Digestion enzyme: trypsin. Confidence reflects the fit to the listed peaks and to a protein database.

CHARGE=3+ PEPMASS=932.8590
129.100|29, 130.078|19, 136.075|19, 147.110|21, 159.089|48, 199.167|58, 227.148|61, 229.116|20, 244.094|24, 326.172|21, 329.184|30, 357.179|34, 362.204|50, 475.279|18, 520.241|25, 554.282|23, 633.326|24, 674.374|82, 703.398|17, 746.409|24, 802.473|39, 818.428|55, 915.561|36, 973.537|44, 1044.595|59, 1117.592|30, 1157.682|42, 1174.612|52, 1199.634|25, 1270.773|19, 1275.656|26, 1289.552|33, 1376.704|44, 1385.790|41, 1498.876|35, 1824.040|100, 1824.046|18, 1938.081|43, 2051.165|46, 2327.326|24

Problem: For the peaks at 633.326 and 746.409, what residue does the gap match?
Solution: The gap amounts to 113.083; the matching residue is leucine or isoleucine (L/I) at residue mass 113.084.

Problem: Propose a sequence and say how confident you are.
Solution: IN[Deamidated]AGLYILNPEVIDLIELKPTSIEK
Chance of being right: 0.98
Competing matches: none close

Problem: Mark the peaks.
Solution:
* 1824.040 = y16
* 674.374 = y6
* 1044.595 = y9
* 2051.165 = y18
* 973.537 = b9
* 1938.081 = y17
* 1157.682 = y10
* 1385.790 = y12
* 802.473 = y7
* 915.561 = y8
* 1498.876 = y13
* 357.179 = b4
* 329.184 = a4
* 1199.634 = b11
* 633.326 = b6
* 2327.326 = y20
* 746.409 = b7
* 244.094 = internal N[Deamidated]AG
* 554.282 = internal PEVID
* 326.172 = internal PEV
* 147.110 = y1
* 229.116 = b2
* 1270.773 = y11
* 136.075 = Y immonium

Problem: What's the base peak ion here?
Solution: The signal at m/z 1824.040 is annotated y16: the last 16 residues (PEVIDLIELKPTSIEK), charge 1+.

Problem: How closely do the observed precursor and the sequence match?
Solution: Against the calculated m/z of 932.8597, the error is -0.7 ppm.